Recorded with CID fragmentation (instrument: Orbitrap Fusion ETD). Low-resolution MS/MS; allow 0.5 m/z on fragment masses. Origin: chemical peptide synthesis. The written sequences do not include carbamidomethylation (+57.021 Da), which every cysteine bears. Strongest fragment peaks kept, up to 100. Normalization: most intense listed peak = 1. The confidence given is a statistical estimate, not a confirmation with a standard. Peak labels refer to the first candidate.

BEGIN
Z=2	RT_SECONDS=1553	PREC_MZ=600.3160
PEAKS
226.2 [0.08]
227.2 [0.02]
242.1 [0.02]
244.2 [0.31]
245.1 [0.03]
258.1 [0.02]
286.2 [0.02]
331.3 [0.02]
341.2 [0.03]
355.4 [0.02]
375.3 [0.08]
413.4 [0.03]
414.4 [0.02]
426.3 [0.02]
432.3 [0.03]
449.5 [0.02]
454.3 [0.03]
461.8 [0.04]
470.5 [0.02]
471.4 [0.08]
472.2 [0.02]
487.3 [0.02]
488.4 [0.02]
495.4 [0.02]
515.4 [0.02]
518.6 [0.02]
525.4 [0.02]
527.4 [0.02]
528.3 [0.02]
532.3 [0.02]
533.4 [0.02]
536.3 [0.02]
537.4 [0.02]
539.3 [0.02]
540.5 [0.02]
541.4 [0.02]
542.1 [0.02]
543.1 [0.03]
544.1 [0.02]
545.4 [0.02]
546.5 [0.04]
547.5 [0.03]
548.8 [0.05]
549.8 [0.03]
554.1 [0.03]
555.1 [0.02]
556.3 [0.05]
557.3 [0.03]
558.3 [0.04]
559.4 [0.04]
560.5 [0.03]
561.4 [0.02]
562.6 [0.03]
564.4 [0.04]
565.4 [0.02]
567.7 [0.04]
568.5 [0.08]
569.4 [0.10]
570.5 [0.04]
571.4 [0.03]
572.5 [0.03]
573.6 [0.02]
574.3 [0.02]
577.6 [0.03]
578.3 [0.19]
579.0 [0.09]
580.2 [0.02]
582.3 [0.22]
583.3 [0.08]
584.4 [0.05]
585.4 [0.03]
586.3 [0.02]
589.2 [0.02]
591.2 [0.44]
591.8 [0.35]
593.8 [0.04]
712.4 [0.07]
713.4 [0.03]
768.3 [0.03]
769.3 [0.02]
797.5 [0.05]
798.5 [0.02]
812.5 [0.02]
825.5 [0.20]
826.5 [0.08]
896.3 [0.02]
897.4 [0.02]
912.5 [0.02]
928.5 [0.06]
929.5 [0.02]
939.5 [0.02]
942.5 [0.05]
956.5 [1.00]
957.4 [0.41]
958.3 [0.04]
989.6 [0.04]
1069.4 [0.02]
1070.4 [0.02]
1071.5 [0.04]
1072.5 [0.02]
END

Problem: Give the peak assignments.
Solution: 244.2 = y2 | 375.3 = y3 | 488.4 = y4 | 942.5 = y7 | 712.4 = b5 | 825.5 = b6 | 956.5 = b7 | 226.2 = y2-H2O | 471.4 = y4-NH3 | 556.3 = a4 | 928.5 = a7 | 591.2 = parent-H2O(2+) | 472.2 = y4-NH3 13C | 713.4 = b5 13C | 826.5 = b6 13C | 957.4 = b7 13C

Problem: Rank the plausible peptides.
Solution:
* TRYYQIMPK - firm, 98%

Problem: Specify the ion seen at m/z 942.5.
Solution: m/z: 942.5 | Ion: y7 | Description: the last 7 residues (YYQIMPK), charge 1+

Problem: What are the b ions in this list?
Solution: b5, b6 and b7.

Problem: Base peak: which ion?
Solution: m/z 956.5 is assigned as b7, that is, the first 7 residues (TRYYQIM), charge 1+.

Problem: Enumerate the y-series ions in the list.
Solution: y2, y3, y4 and y7.